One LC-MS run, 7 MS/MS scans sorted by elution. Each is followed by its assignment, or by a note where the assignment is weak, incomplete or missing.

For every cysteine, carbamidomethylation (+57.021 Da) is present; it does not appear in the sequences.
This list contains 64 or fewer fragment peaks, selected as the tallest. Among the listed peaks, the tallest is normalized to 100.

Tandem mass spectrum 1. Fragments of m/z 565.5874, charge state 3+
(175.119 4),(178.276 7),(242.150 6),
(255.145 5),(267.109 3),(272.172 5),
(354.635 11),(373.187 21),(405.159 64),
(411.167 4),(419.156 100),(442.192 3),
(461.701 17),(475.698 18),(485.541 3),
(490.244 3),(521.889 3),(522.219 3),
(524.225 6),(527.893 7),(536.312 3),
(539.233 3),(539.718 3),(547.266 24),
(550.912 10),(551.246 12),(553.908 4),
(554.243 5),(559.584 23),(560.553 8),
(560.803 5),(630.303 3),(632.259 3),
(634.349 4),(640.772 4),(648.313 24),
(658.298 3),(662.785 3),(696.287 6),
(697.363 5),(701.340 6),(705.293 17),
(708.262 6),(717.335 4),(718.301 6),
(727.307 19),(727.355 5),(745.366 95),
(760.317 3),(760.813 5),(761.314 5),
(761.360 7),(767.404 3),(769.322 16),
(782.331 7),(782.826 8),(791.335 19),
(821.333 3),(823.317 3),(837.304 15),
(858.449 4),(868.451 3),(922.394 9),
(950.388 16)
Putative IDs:
1) IQENANEIPTGSMPR plus a calcium ion in place of two protons (+37.947 Da), site not determined (strong)
Protein's organism: Saccharomyces cerevisiae
Annotated peaks:
| m/z | ion |
|---|---|
| 175.119 | y(1) |
| 242.150 | b(2) |
| 255.145 | y(2)-NH3 |
| 272.172 | y(2) |
| 373.187 | y(7) 2+ |
| 490.244 | y(4) |
| 527.893 | y(14) 3+ |
| 547.266 | y(5) |
| 559.584 | precursor-H2O 3+ |
| 630.303 | y(6)-H2O |
| 648.313 | y(6) |
| 708.262 | b(6) |
| 718.301 | y(13)-H2O 2+ |
| 727.307 | y(13) 2+ |
| 727.355 | y(7)-H2O |
| 745.366 | y(7) |
| 782.331 | y(14)-H2O 2+ |
| 782.826 | y(14)-NH3 2+ |
| 791.335 | y(14) 2+ |
| 837.304 | b(7) |
| 858.449 | y(8) |
| 922.394 | a(8) |
| 950.388 | b(8) |

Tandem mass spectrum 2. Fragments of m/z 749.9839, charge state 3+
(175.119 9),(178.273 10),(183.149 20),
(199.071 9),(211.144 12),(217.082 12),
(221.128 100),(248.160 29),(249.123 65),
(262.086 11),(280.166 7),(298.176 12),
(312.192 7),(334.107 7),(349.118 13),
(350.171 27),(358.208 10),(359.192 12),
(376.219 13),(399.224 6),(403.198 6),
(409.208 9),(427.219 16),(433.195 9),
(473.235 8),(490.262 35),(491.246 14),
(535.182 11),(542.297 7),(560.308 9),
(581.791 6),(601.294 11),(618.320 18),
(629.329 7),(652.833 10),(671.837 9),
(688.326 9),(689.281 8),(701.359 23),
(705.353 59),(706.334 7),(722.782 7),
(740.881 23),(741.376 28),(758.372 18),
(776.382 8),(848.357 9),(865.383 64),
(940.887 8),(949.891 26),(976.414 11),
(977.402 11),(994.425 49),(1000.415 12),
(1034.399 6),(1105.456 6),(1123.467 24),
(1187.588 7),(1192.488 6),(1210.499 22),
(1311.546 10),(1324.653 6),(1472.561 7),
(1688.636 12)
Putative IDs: none found

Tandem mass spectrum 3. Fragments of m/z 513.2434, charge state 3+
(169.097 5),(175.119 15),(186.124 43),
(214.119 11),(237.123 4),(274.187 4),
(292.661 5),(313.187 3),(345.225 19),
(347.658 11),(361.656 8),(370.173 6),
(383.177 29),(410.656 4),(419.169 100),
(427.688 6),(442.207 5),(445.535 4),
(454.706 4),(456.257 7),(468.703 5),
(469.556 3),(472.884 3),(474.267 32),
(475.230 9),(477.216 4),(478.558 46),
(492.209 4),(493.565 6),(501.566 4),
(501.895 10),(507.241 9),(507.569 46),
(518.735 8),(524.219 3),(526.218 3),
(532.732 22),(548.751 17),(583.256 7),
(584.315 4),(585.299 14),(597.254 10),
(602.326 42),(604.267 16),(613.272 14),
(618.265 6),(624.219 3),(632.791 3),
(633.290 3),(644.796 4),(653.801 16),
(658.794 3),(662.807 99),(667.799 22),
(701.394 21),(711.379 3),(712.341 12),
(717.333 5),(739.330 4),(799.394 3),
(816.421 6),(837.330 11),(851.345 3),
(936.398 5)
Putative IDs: no reliable match

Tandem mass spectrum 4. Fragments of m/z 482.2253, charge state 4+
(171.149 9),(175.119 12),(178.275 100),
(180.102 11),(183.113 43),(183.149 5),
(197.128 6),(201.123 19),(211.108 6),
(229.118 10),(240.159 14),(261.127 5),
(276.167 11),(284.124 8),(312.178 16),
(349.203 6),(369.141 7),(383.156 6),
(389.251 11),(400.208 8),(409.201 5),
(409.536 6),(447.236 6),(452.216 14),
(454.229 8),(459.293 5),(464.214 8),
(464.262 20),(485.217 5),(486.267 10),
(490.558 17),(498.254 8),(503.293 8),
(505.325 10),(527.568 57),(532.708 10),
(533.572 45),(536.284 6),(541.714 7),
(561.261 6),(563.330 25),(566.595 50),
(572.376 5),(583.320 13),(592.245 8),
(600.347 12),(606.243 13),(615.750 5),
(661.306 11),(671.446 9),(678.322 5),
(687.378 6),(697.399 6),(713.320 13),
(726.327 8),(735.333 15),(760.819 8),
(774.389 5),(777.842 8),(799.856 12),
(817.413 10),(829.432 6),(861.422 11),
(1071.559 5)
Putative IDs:
1) EVVEDETELFPPNLTR + a calcium ion in place of two protons (+37.947 Da) (site open) (strong)
Protein's organism: Saccharomyces cerevisiae
Annotated peaks:
| m/z | ion |
|---|---|
| 175.119 | y(1) |
| 201.123 | a(2) |
| 211.108 | b(2)-H2O |
| 229.118 | b(2) |
| 276.167 | y(2) |
| 349.203 | y(6) 2+ |
| 389.251 | y(3) |
| 486.267 | y(4)-NH3 |
| 503.293 | y(4) |
| 583.320 | y(5)-NH3 |
| 600.347 | y(5) |
| 697.399 | y(6) |
| 726.327 | y(12)-H2O 2+ |
| 735.333 | y(12) 2+ |
| 799.856 | y(13) 2+ |

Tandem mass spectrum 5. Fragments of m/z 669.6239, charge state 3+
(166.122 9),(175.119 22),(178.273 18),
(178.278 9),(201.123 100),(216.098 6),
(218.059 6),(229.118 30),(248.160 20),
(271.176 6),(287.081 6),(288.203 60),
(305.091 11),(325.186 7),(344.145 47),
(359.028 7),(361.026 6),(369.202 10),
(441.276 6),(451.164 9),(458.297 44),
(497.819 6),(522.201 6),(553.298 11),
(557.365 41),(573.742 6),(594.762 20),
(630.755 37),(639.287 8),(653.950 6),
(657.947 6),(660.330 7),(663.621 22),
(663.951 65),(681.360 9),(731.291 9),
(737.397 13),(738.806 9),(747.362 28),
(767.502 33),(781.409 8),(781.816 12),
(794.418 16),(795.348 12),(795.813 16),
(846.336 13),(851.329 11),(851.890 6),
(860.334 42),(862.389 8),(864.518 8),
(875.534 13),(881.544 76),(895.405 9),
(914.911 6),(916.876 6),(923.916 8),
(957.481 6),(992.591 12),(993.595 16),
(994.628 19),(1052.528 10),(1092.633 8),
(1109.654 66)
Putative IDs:
1) CGSILGPFFQDSNEEIR with a calcium ion in place of two protons (+37.947 Da); the site is not settled (strong)
Protein's organism: Saccharomyces cerevisiae
Annotated peaks:
| m/z | ion |
|---|---|
| 175.119 | y(1) |
| 218.059 | b(2) |
| 271.176 | y(2)-NH3 |
| 287.081 | b(3)-H2O |
| 288.203 | y(2) |
| 305.091 | b(3) |
| 660.330 | y(5) |
| 663.621 | precursor-H2O 3+ |
| 663.951 | precursor-NH3 3+ |
| 738.806 | y(12) 2+ |
| 747.362 | y(6) |
| 795.348 | y(13) 2+ |
| 851.890 | y(14) 2+ |
| 895.405 | y(15) 2+ |
| 914.911 | y(16)-H2O 2+ |
| 923.916 | y(16) 2+ |

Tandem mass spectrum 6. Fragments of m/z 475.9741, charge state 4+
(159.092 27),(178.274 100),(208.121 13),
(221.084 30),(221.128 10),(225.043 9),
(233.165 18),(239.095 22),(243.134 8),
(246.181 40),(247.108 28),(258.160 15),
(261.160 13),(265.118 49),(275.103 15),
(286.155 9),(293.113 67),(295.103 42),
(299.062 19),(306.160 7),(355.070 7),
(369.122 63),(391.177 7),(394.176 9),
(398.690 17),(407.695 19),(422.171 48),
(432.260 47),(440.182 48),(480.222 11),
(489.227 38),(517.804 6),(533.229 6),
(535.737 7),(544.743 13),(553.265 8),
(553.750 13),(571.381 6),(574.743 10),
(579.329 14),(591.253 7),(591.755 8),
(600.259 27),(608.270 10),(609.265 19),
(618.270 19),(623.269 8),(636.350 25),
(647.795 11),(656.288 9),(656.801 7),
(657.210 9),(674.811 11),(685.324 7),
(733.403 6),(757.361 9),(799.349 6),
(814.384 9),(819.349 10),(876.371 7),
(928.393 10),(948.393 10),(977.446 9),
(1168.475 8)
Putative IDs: unassigned

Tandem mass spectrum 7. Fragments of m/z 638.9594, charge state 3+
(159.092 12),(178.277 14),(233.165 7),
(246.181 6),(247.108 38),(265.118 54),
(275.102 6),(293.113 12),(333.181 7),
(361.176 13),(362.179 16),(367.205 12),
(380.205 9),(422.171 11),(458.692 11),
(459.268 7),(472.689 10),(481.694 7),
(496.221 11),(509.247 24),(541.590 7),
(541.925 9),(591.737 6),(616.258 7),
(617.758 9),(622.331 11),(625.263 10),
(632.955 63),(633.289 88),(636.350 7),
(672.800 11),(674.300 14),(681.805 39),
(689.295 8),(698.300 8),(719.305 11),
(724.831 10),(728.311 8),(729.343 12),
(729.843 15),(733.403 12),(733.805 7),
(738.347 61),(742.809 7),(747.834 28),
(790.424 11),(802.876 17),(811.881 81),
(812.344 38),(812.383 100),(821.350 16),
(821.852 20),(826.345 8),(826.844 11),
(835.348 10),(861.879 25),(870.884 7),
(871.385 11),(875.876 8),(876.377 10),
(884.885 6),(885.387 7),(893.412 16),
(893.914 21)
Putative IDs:
1) EYFLLEEYGPGFWVK with a calcium ion in place of two protons (+37.947 Da) (unlocalised) (strong)
Protein's organism: Saccharomyces cerevisiae
Annotated peaks:
| m/z | ion |
|---|---|
| 159.092 | immonium W |
| 246.181 | y(2) |
| 265.118 | a(2) |
| 275.102 | b(2)-H2O |
| 293.113 | b(2) |
| 367.205 | y(6) 2+ |
| 422.171 | b(3)-H2O |
| 541.590 | y(13) 3+ |
| 541.925 | y(13) 3+ 13C |
| 616.258 | y(10)-H2O 2+ |
| 625.263 | y(10) 2+ |
| 632.955 | precursor-H2O 3+ |
| 633.289 | precursor-NH3 3+ |
| 636.350 | y(5) |
| 672.800 | y(11)-H2O 2+ |
| 681.805 | y(11) 2+ |
| 729.343 | y(12)-H2O 2+ |
| 729.843 | y(12)-H2O 2+ 13C |
| 733.403 | y(6) |
| 738.347 | y(12) 2+ |
| 790.424 | y(7) |
| 802.876 | y(13)-H2O 2+ |
| 811.881 | y(13) 2+ |
| 812.383 | y(13) 2+ 13C |
| 893.412 | y(14) 2+ |
| 893.914 | y(14) 2+ 13C |

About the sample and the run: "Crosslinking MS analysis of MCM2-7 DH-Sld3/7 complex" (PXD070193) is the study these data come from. The specimen is from Saccharomyces cerevisiae. Crosslinking mass spectrometry was used to check the 3D organisation of the phosphorylated MCM2-7 double hexamer bound to Sld3-Sld7, especially the flexible Sld3/7 regions, in support of cryo-EM models. A single BS3-crosslinked preparation was digested and fractionated by size exclusion chromatography, and each fraction was analysed by LC-MS/MS, with some fractions injected twice. Experimental condition: run type: fraction series; material: purified MCM2-7 double hexamer-Sld3/Sld7 protein complex; treatment: BS3 crosslinking; dose: 5 mM BS3; extract: tryptic peptides, size exclusion enriched crosslinked peptides; fraction: SEC fraction 10. Digestion protease: trypsin. The data come from Orbitrap Fusion Lumos.